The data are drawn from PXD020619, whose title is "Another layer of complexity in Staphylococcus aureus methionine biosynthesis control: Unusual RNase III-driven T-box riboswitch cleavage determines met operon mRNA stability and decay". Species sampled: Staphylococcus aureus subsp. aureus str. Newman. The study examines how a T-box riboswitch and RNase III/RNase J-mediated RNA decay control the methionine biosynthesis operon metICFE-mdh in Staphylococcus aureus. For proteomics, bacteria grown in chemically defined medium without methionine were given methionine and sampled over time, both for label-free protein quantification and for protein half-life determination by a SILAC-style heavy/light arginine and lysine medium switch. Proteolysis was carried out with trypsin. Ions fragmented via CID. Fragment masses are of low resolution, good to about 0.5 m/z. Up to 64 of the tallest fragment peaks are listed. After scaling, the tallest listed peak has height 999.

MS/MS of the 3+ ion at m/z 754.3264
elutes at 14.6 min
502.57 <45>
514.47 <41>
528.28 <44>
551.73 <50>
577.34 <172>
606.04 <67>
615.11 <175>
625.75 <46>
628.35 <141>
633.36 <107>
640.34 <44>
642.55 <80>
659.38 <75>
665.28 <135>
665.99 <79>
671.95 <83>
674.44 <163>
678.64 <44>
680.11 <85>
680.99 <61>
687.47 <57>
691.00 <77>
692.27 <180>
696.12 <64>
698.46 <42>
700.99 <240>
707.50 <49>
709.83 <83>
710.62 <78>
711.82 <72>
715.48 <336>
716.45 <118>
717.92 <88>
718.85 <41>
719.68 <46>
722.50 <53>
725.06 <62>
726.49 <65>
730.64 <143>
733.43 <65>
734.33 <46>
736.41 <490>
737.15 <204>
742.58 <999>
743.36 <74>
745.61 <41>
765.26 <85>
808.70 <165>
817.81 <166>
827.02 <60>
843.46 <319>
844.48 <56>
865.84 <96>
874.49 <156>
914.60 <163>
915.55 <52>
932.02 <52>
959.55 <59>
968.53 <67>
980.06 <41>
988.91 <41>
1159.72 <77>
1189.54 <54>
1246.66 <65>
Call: STHGGSDTSANSSGTAQSNNNTR(+10.01), 0.99
Mods: a heavy SILAC label on R23
Elemental formula: C77[13C]6H135N29[15N]4O41
Precursor mass error: -0.1 ppm
Explained intensity: 38%
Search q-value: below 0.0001
Protein: Penicillin binding protein 2 (pbpB, A0A0H3KCS5)
Position in protein: 690-712
Organism: Staphylococcus aureus
Order not fixed by the main ion series: S1-H3, G4-D7, T8-S12, G14-T15, N20-R23
Peak identities: 715.48 (y6) | 843.46 (y7) | 700.99 (b16-H2O^2) | 615.11 (b14-H2O^2 or y12-H2O^2) | 817.81 (b18^2) | 808.70 (b18-H2O^2) | 914.60 (y8) | 674.44 (b15^2) | 874.49 (b19^2) | 628.35 (y5) | 665.28 (b15-H2O^2) | 709.83 (b16^2) | 671.95 (y13-H2O^2) | 642.55 (b7) | 1159.72 (y11) | 968.53 (y20^2) | 844.48 (y7 M+1) | 1189.54 (b13) | 915.55 (y8 M+1) | 514.47 (y4)